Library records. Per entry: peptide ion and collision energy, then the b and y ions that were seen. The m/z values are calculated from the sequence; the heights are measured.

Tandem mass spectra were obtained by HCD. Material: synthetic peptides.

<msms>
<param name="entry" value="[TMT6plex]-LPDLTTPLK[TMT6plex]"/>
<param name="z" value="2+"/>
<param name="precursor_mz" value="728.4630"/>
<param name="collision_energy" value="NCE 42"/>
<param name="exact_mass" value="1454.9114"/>
<moz>343.254 586.413 376.276 555.334 687.460 1113.672 769.466 788.508 489.360 668.418 901.592 870.513 440.307 1016.619</moz>
<i>100.0 90.0 58.0 39.0 17.0 13.0 8.0 8.0 7.0 7.0 7.0 5.0 2.0 2.0</i>
<label>"b1" "y3" "y1" "b3" "y4" "y8" "b5" "y5" "y2" "b4" "y6" "b6" "b2" "y7"</label>
</msms>

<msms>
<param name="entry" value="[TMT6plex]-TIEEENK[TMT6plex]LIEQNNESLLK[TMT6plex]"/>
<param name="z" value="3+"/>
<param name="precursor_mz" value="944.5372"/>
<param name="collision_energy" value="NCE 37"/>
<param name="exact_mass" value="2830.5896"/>
<moz>376.276 708.411 651.869 489.360 331.218 689.476 764.953 829.474 652.356 708.898 573.345 444.302 602.444 765.440 1303.706 702.387 831.430 1046.604 893.504 932.561 818.518 945.473 950.525 1072.068 1174.663 1416.790 1115.584 1007.547 1302.731 1529.874 1001.091 1415.815 1528.899 1065.612 1130.133 1172.126 1194.655 1228.668 1251.197 1657.941</moz>
<i>100.0 73.0 65.0 56.0 45.0 44.0 44.0 42.0 30.0 30.0 28.0 25.0 24.0 23.0 23.0 21.0 20.0 19.0 18.0 18.0 17.0 14.0 14.0 14.0 14.0 14.0 13.0 12.0 10.0 7.0 6.0 6.0 5.0 4.0 4.0 4.0 4.0 4.0 4.0 3.0</i>
<label>"y1" "b8++" "b7++" "y2" "b1" "y4" "b9++" "b10++" "y9++" "y10++" "b3" "b2" "y3" "y11++" "y9" "b4" "b5" "y7" "b11++" "y6" "y5" "b6" "b12++" "b14++" "y8" "y10" "b15++" "b13++" "b7" "y11" "y13++" "b8" "b9" "y14++" "y15++" "b16++" "y16++" "b17++" "y17++" "b10"</label>
</msms>

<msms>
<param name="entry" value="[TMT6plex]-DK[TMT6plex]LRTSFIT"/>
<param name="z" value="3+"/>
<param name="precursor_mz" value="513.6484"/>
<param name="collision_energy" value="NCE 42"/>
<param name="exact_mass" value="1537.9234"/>
<moz>580.364 120.066 653.898 408.273 345.197 351.731 597.874 486.324 233.150 536.848 724.399 815.539 837.483</moz>
<i>100.0 74.4 74.4 55.8 53.5 34.9 30.2 16.3 7.0 7.0 7.0 7.0 7.0</i>
<label>"b6++" "y1" "b7++" "b3++" "b1" "b2++" "y8++" "b4++" "y2" "b5++" "y6" "b3" "y7"</label>
</msms>

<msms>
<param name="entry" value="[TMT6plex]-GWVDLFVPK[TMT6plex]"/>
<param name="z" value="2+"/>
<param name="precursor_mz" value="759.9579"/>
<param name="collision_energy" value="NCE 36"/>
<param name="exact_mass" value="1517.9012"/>
<moz>473.328 687.366 947.519 1046.587 800.450 287.192 473.271 832.549 376.276 572.397 719.465 572.339 1232.724</moz>
<i>100.0 52.0 44.0 32.0 27.0 12.0 11.0 11.0 9.0 9.0 8.0 6.0 1.0</i>
<label>"y2" "b4" "b6" "b7" "b5" "b1" "b2" "y5" "y1" "y3" "y4" "b3" "y8"</label>
</msms>

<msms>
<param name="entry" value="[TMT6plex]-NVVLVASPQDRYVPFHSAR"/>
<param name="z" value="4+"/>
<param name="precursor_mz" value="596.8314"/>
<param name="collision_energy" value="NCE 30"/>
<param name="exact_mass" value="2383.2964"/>
<moz>815.908 655.434 736.873 542.350 865.442 780.389 443.282 921.984 714.368 754.502 786.441 835.975 175.119 357.688 470.247 491.585 566.804 333.188 344.213 520.595 617.315 825.540 958.036 235.627 577.297 713.723</moz>
<i>100.0 67.6 58.8 52.9 52.9 47.1 38.2 29.4 23.5 17.7 14.7 14.7 11.8 11.8 11.8 8.8 8.8 5.9 5.9 5.9 5.9 5.9 5.9 2.9 2.9 2.9</i>
<label>"y14++" "b4" "y12++" "b3" "y15++" "y13++" "b2" "y16++" "y6" "b5" "b12++" "b13++" "y1" "y6++" "y4" "y12+++" "y9++" "y3" "b1" "y13+++" "y5" "b6" "b15++" "y4++" "y15+++" "b17+++"</label>
</msms>